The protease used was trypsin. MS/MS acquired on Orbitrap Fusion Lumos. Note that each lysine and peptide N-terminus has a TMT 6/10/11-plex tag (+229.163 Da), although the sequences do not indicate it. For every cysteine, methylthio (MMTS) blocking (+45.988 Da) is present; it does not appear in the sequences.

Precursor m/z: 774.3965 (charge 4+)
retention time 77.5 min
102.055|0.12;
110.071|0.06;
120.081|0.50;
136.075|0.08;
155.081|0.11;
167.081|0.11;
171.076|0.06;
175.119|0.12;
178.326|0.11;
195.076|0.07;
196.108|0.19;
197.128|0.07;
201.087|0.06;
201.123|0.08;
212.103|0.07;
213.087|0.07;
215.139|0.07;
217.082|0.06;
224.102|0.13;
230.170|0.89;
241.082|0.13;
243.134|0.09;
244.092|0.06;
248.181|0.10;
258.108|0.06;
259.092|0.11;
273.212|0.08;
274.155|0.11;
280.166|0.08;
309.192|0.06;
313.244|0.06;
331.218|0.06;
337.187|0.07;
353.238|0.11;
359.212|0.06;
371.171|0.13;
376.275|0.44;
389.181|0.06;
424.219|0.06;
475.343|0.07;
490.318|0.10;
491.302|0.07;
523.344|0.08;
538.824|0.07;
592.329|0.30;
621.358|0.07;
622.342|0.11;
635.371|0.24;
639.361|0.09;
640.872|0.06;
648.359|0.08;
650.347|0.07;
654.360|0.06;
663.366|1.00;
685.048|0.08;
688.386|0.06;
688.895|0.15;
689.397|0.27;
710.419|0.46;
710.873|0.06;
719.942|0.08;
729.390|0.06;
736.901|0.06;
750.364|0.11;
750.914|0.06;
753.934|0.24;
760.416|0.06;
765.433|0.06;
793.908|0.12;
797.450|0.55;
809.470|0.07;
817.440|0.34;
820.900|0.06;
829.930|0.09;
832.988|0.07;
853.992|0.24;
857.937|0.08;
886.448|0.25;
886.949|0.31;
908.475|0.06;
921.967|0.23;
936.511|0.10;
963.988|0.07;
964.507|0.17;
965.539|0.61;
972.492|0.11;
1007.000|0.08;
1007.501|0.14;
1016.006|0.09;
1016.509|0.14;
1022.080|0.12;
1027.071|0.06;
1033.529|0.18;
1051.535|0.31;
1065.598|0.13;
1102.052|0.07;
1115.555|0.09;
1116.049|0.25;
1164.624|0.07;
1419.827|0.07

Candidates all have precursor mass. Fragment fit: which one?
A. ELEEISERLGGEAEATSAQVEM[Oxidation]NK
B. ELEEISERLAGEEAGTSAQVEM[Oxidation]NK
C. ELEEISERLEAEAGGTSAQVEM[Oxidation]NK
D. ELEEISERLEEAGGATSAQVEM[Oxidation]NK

The answer is D, ELEEISERLEEAGGATSAQVEM[Oxidation]NK.

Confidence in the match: 0.99
What each peak is: imm. E at 102.055, cleaved tag at 230.170, a1 at 331.218, b1 at 359.212, y1 at 376.275, y2 at 490.318, b10++ at 729.390, b11++ at 793.908, b13++ at 857.937, b14++ at 886.448, b14++ M+1 at 886.949, b15++ at 921.967, b16++ at 972.492, b17-H2O++ at 1007.000, b17-NH3++ at 1007.501, b17++ at 1016.006, b17++ M+1 at 1016.509, b18++ at 1051.535, b19++ at 1115.555